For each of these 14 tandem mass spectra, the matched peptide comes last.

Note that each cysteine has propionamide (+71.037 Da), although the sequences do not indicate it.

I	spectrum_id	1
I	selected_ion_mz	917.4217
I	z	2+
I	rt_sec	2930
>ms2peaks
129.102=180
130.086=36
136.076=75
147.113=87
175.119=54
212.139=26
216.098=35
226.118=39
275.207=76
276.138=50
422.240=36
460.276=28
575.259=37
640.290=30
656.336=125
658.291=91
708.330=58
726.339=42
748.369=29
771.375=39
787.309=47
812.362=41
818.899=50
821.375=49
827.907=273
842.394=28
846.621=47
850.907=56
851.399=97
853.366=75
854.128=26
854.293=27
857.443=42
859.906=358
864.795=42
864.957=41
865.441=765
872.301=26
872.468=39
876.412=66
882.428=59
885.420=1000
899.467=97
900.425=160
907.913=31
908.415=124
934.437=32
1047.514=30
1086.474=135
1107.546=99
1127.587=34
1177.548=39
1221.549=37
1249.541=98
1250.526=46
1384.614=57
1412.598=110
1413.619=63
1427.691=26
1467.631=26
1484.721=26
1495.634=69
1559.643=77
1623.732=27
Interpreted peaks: y1 147.113 | y2 275.207 | y3 422.240 | y5 748.369 | y7 934.437 | y8 1047.514 | y13^2 859.906 | b5 658.291 | b6 787.309 | b9 1086.474 | b10 1249.541 | b11 1412.598 | b12 1559.643 | y1-H2O 129.102 | y1-NH3 130.086 | y13-CH4SO^2 827.907 | y13-H2O^2 850.907 | y13-NH3^2 851.399 | b12-CH4SO 1495.634 | b13-CH4SO 1623.732 | a2 216.098 | precursor-CH4SO^2 885.420 | precursor-H2O^2 908.415 | imm Y 136.076
First choice: DQREEELGEYYM[Oxidation]KK - firm
Protein match: Transcription elongation factor SPT5 (SUPT5H, O00267)
Species: Homo sapiens
Order not fixed by the main ion series: Q2-E5, G8-E9

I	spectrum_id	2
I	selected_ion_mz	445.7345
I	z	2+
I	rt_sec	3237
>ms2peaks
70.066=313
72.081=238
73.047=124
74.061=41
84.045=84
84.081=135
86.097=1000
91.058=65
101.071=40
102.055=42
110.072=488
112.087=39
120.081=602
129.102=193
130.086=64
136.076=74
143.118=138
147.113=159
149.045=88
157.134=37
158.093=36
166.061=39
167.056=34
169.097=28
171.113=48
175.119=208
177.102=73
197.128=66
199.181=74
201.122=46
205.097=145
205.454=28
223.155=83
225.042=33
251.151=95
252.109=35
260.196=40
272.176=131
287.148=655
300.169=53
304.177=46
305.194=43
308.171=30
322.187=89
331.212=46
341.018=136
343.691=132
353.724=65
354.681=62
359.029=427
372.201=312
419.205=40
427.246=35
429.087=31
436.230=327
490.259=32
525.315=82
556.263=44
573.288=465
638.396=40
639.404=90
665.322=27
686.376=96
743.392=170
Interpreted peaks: y1 175.119 | y2 322.187 | y3 436.230 | y4 573.288 | y4^2 287.148 | y5 686.376 | y5^2 343.691 | y6 743.392 | y6^2 372.201 | b2 205.097 | y1-NH3 158.093 | y2-H2O 304.177 | y3-NH3 419.205 | y4-NH3 556.263 | b3-H2O 300.169 | a2 177.102 | GL-CO internal 143.118 | GL internal 171.113 | LH-CO internal 223.155 | LH internal 251.151 | HN internal 252.109 | GLH internal 308.171 | imm L/I 86.097 | imm H 110.072 | imm R-NH3 112.087 | imm F 120.081
First choice: FGLHNFR - firm
Protein match: RecQ-like DNA helicase BLM (BLM, P54132)
Species: Homo sapiens
Order not fixed by the main ion series: none

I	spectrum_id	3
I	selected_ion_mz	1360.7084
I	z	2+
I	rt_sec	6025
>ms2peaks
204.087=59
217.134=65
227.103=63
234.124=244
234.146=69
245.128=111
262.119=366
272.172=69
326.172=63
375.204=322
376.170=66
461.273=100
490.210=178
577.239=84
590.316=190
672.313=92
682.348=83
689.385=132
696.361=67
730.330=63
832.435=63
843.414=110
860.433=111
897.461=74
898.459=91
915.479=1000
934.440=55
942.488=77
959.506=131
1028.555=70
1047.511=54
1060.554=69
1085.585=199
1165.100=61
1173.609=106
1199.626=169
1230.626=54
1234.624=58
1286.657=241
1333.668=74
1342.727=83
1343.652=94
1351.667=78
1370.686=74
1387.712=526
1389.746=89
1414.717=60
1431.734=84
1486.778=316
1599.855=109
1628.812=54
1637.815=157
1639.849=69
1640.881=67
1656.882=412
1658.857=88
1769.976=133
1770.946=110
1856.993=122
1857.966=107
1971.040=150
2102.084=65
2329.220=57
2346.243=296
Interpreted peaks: y2 234.146 | y4 461.273 | y5 590.316 | y6 689.385 | y8 915.479 | y9 1028.555 | y10 1085.585 | y11 1199.626 | y12 1286.657 | y13 1387.712 | y14 1486.778 | y15 1599.855 | y16 1656.882 | y17 1769.976 | y18 1856.993 | y19 1971.040 | y20 2102.084 | y22^2 1173.609 | b2 262.119 | b3 375.204 | b11 1234.624 | y8-H2O 897.461 | y8-NH3 898.459 | y13-NH3 1370.686 | y16-NH3 1639.849 | y22-NH3^2 1165.100 | b9-NH3 1047.511 | a2 234.124 | PF-CO internal 217.134 | PE internal 227.103 | PF internal 245.128 | PEV internal 326.172 | PFM internal 376.170 | PFMN internal 490.210
First choice: NFIPFMNSLGLVTSNGLPEVENLSK - firm
Protein match: Retinoblastoma-associated protein (RB1, P06400)
Species: Homo sapiens
Order not fixed by the main ion series: N1-F2, P4-F5, P18-E19, N22-L23, S24-K25

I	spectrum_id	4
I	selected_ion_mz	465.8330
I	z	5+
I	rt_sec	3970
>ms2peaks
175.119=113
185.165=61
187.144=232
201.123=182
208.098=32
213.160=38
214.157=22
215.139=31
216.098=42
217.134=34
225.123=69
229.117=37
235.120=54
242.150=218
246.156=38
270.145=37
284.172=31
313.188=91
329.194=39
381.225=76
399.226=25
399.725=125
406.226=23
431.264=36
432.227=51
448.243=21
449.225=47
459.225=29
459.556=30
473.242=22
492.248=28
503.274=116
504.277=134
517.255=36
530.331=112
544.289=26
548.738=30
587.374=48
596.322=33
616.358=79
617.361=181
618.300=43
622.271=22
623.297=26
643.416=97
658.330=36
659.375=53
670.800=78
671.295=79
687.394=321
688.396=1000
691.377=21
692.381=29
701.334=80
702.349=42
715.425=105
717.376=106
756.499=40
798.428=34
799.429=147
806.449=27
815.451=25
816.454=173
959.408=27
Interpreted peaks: y2 284.172 | y3 381.225 | y4 544.289 | y5 658.330 | b2 215.139 | b5 596.322 | a2 187.144
First choice: TLPFHSVIYHEDDINYPHK - good
Protein match: Disintegrin and metalloproteinase domain-containing protein 10 (ADAM10, O14672)
Species: Homo sapiens
Order not fixed by the main ion series: T1-L2, P3-H5, S6-I14, H18-K19

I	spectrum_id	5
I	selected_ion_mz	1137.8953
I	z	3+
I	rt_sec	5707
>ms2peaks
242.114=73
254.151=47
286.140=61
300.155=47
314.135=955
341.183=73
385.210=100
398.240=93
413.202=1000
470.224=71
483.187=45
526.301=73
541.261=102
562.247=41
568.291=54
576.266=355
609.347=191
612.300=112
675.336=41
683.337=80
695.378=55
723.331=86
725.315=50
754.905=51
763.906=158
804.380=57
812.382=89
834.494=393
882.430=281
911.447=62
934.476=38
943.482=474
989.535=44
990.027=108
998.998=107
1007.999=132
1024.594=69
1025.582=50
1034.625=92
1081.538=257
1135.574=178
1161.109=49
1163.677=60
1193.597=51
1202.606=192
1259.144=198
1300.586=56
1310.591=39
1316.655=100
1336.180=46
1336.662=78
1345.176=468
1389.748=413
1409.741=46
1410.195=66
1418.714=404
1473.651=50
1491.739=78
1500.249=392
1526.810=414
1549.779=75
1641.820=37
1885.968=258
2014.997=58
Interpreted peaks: y5 609.347 | y7 834.494 | y9 1034.625 | y12 1389.748 | y12^2 695.378 | y13 1526.810 | y13^2 763.906 | y14 1641.820 | y16 1885.968 | y16^2 943.482 | y17 2014.997 | y17^2 1007.999 | y18^2 1081.538 | y20^2 1202.606 | y21^2 1259.144 | y22^2 1316.655 | y23^2 1345.176 | y24^2 1418.714 | y26^2 1549.779 | b3 314.135 | b4 413.202 | b5 576.266 | b6 723.331 | y13-H2O^2 754.905 | y16-H2O^2 934.476 | y17-H2O^2 998.998 | y20-H2O^2 1193.597 | y23-NH3^2 1336.662 | y24-NH3^2 1410.195 | y25-NH3^2 1491.739 | a3 286.140 | a4 385.210 | AEV internal 300.155 | YFGD internal 483.187
First choice: [Acetyl]-AAEVYFGDLELFEPFDHPEESIPKPVHTR - firm
Protein match: Zinc finger CCHC domain-containing protein 8 (ZCCHC8, Q6NZY4)
Species: Homo sapiens
Order not fixed by the main ion series: A1-E3, E10-L11, P14-F15, P18-E20, S21-I22, P23-K24, P25-R29

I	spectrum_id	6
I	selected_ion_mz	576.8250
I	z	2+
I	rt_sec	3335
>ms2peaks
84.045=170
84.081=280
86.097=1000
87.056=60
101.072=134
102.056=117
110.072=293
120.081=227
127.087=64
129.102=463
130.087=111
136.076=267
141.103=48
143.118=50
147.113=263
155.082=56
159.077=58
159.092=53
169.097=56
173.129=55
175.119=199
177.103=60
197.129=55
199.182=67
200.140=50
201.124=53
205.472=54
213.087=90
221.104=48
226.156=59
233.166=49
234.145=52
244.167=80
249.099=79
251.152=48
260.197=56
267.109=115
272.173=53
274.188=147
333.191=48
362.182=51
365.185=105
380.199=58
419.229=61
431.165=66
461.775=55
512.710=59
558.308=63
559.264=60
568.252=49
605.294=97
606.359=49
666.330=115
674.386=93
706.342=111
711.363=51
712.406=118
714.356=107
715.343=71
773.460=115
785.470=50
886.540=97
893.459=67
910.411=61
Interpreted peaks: y1 175.119 | y3 333.191 | y6 674.386 | y7 773.460 | y8 886.540 | b2 267.109 | b3 380.199 | b2-H2O 249.099 | b3-H2O 362.182 | a1 102.056 | imm E-H2O 84.045 | imm L/I 86.097 | imm H 110.072
First choice: EHLVLVETGR - firm
Protein match: Arf-GAP with Rho-GAP domain, ANK repeat and PH domain-containing protein 3 (ARAP3, Q8WWN8)
Species: Homo sapiens
Order not fixed by the main ion series: E1-H2, L5-E7, T8-G9

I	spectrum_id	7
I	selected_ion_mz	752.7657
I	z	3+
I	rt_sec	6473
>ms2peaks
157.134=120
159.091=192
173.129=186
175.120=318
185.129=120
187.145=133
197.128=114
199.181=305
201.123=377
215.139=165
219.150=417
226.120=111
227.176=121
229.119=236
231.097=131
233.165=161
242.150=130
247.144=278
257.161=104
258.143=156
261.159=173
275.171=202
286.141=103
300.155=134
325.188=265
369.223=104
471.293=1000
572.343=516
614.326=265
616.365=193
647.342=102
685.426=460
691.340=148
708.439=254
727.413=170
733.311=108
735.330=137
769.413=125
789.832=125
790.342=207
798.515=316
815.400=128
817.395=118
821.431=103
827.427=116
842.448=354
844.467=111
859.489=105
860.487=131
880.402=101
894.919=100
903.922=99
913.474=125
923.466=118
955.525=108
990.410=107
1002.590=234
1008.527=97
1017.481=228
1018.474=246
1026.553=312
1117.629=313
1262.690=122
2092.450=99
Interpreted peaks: y2 275.171 | y4 471.293 | y5 572.343 | y6 685.426 | y7 798.515 | y9 1002.590 | y10 1117.629 | b2 227.176 | b5 614.326 | b6 727.413 | b7 842.448 | b8 955.525 | b9 1026.553 | y2-H2O 257.161 | y2-NH3 258.143 | a2 199.181 | IDG internal 286.141 | DIA internal 300.155 | PVQ internal 325.188
First choice: LLQQMIDIAIDGFLLTPVQK - firm
Order not fixed by the main ion series: Q3-M5, G12-F13, P17-V18, Q19-K20

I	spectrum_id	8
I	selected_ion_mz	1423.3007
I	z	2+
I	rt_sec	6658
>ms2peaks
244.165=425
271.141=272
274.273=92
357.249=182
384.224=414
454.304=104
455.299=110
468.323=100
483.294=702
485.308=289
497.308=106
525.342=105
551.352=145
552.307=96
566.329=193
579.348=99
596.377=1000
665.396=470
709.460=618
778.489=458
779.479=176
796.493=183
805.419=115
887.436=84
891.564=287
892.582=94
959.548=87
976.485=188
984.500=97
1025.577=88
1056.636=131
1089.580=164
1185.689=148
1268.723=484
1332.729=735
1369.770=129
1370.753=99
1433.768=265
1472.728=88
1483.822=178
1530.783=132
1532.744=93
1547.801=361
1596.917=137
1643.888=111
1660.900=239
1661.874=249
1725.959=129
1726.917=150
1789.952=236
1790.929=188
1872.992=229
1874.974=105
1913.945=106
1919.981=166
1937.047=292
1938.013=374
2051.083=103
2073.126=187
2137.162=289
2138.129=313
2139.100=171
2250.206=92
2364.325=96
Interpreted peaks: y2 244.165 | y3 357.249 | y5 485.308 | y12 1332.729 | y13 1433.768 | y14 1547.801 | y15 1660.900 | y16 1789.952 | y20 2250.206 | b3 271.141 | b4 384.224 | b5 483.294 | b6 596.377 | b7 709.460 | b8 796.493 | b10 1056.636 | b11 1185.689 | y12-CH4SO 1268.723 | y13-CH4SO 1369.770 | y14-CH4SO 1483.822 | y14-NH3 1530.783 | y15-NH3 1643.888 | y17-NH3 1919.981 | y19-CH4SO 2073.126 | b6-NH3 579.348 | b8-H2O 778.489 | b9-H2O 891.564 | a5 455.299 | QIVL internal 454.304
First choice: AAQIVLISLFELNTPEFTM[Oxidation]LLGALPK - firm
Protein match: CLIP-associating protein 1 (CLASP1, Q7Z460)
Species: Homo sapiens
Order not fixed by the main ion series: A1-Q3, L9-F10, P15-L21, G22-A23, P25-K26

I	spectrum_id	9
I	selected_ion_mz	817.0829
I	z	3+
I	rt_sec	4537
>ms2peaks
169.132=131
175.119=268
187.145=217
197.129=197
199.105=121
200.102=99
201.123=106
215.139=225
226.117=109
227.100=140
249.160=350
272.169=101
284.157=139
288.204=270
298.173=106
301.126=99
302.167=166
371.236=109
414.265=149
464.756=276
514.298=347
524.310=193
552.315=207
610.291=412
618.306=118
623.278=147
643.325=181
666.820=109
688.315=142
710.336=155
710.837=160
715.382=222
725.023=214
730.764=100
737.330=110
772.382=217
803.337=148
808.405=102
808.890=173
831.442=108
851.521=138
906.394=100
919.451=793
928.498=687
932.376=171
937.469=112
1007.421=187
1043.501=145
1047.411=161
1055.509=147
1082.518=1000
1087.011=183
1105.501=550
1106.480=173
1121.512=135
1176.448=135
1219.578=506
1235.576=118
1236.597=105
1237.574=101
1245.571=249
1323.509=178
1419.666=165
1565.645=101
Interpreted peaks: y1 175.119 | y2 288.204 | y7 831.442 | y8 928.498 | y8^2 464.756 | y14^2 808.405 | y19^3 725.023 | a2 249.160
First choice: YLPELM[Oxidation]AEKDSLDPSFTHALR - good
Protein match: KH domain-containing, RNA-binding, signal transduction-associated protein 3 (KHDRBS3, O75525)
Species: Homo sapiens
Order not fixed by the main ion series: Y1-L2, P3-A7, E8-D13, S15-A19

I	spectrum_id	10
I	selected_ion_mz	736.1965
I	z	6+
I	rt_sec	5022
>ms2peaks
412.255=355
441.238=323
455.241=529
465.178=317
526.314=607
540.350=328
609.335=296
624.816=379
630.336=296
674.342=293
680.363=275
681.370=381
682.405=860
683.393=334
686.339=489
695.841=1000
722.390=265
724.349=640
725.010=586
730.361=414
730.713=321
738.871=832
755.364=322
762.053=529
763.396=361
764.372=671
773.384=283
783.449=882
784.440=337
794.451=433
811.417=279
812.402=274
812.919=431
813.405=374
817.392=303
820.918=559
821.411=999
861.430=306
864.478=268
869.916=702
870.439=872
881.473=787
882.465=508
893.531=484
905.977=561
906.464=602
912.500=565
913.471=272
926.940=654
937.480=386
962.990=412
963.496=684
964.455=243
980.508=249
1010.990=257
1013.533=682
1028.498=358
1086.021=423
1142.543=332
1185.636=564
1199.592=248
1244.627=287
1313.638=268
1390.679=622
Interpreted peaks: y4 412.255 | y5 540.350 | y8 881.473 | y8^2 441.238 | y12 1390.679 | y12^2 695.841 | y13^2 764.372 | y14^2 820.918 | y16^2 905.977 | y17^2 962.990 | y18^2 1028.498 | y19^2 1086.021 | y19^3 724.349 | y20^3 762.053 | b12^2 624.816 | b13^2 674.342 | b14^2 738.871 | b15^2 812.402 | b16^2 869.916 | b17^2 926.940 | y13-H2O^2 755.364 | b14-NH3^2 730.361 | y17^2 isotope 963.496
First choice: IPVDASKPNPNDVEFDNLYLDMNGIIHPCTHPEDKPAPK - good
Protein match: 5'-3' exoribonuclease 2 (XRN2, Q9H0D6)
Species: Homo sapiens
Order not fixed by the main ion series: I1-D12, L18-Y19, G24-I25, P28-H31, P32-D34, P36-K39

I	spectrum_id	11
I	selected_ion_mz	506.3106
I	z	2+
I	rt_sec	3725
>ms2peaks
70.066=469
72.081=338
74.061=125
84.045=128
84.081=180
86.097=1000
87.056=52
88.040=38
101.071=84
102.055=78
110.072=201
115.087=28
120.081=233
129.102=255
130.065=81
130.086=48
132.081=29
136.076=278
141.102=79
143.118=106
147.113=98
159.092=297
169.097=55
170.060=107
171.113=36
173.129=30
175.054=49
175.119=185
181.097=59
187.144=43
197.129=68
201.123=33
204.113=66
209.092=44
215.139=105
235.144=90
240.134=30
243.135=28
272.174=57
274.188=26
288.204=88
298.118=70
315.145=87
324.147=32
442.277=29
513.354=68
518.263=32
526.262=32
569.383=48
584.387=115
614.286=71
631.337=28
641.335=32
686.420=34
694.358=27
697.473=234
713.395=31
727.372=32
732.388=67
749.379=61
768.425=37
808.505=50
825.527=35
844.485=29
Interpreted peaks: y1 147.113 | y4 513.354 | y5 584.387 | y6 697.473 | y7 825.527 | b2 315.145 | y1-H2O 129.102 | y1-NH3 130.086 | y7-NH3 808.505 | b2-NH3 298.118 | imm P 70.066 | imm Q-NH3 84.045 | imm K-NH3 84.081 | imm L/I 86.097 | imm Q 101.071 | imm W 159.092
First choice: WQLAPLRK - firm
Protein match: PHD finger protein 3 (PHF3, Q92576)
Species: Homo sapiens
Order not fixed by the main ion series: P5-R7

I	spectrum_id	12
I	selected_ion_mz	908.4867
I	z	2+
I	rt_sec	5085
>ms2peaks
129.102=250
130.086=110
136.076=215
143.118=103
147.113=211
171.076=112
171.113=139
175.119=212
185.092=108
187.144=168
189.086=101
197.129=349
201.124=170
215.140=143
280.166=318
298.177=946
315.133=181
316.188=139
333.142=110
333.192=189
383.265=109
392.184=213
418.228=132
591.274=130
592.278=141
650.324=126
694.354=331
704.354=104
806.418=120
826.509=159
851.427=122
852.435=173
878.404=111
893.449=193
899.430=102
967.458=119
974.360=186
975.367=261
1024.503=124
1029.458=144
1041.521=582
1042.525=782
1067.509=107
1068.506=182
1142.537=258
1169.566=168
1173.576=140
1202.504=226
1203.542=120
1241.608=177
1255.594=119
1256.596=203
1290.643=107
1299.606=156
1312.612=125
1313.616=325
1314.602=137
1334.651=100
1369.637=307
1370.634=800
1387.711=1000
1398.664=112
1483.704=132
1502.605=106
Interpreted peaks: y1 147.113 | y11 1290.643 | y12 1387.711 | y12^2 694.354 | b2 215.140 | b3 316.188 | y1-H2O 129.102 | y1-NH3 130.086 | b2-H2O 197.129 | b3-H2O 298.177 | a2 187.144
First choice: LTTLPSDFCGLTHLVK - good
Protein match: Leucine-rich repeat-containing protein 59 (LRRC59, Q96AG4)
Species: Homo sapiens
Order not fixed by the main ion series: L1-T2, S6-V15

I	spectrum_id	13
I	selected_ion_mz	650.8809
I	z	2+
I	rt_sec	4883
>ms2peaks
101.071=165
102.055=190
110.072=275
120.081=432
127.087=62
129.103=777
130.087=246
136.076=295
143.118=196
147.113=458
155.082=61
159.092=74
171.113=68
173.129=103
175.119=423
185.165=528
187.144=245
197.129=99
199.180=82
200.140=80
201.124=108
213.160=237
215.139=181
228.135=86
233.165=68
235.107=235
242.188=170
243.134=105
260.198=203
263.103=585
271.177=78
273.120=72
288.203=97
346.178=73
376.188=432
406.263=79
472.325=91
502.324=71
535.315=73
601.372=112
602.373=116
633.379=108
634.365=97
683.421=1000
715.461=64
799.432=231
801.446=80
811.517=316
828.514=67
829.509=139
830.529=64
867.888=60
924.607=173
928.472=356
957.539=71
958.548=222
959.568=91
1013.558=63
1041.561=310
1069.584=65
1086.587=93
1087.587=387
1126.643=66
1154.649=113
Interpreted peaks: y1 147.113 | y2 260.198 | y4 502.324 | y8 958.548 | b7 799.432 | b8 928.472 | b9 1041.561 | b10 1154.649 | y1-H2O 129.103 | y1-NH3 130.087 | y2-H2O 242.188 | a10 1126.643 | imm E 102.055
First choice: VRSDLLDELIK - firm
Protein match: Transcriptional regulator Kaiso (ZBTB33, Q86T24)
Species: Homo sapiens
Order not fixed by the main ion series: V1-S3, D4-D7

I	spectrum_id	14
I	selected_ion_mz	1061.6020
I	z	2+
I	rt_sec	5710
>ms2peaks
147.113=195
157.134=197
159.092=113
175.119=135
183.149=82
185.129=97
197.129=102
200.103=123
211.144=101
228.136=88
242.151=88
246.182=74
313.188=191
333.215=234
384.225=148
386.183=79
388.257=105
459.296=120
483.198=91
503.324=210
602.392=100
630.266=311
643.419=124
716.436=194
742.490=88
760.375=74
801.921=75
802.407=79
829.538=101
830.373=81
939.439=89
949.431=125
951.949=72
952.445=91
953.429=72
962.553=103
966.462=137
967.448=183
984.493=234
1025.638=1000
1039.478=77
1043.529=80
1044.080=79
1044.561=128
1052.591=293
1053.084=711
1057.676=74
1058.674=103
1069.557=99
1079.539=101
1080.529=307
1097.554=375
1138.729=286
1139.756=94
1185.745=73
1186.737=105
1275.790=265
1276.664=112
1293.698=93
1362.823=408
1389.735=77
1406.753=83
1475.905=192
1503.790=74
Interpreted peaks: y1 147.113 | y2 246.182 | y3 333.215 | y5 503.324 | y6 602.392 | y7 716.436 | y10 1025.638 | y11 1138.729 | y12 1275.790 | y13 1362.823 | y14 1475.905 | b2 200.103 | b3 386.183 | b6 760.375 | b8 984.493 | b9 1097.554 | b11 1293.698 | b12 1406.753 | b4-NH3 483.198 | b5-NH3 630.266 | b7-NH3 830.373 | b8-H2O 966.462 | b8-NH3 967.448 | b9-H2O 1079.539 | b9-NH3 1080.529 | b11-NH3 1276.664 | b12-NH3 1389.735 | b13-NH3 1503.790 | b14-NH3^2 801.921 | a9 1069.557 | precursor-H2O^2 1052.591 | precursor-NH3^2 1053.084 | LP-CO internal 183.149 | PV internal 197.129 | LP internal 211.144 | IN internal 228.136 | INVG internal 384.225 | imm W 159.092
First choice: QAWNFLSHLPVINVGISVK - firm
Protein match: Activating signal cointegrator 1 complex subunit 3 (ASCC3, Q8N3C0)
Species: Homo sapiens
Order not fixed by the main ion series: Q1-A2, N4-F5, P10-V11, G15-I16

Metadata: Source species: Homo sapiens. Proteins were cut into peptides with trypsin. Measured on Q Exactive HF (HCD).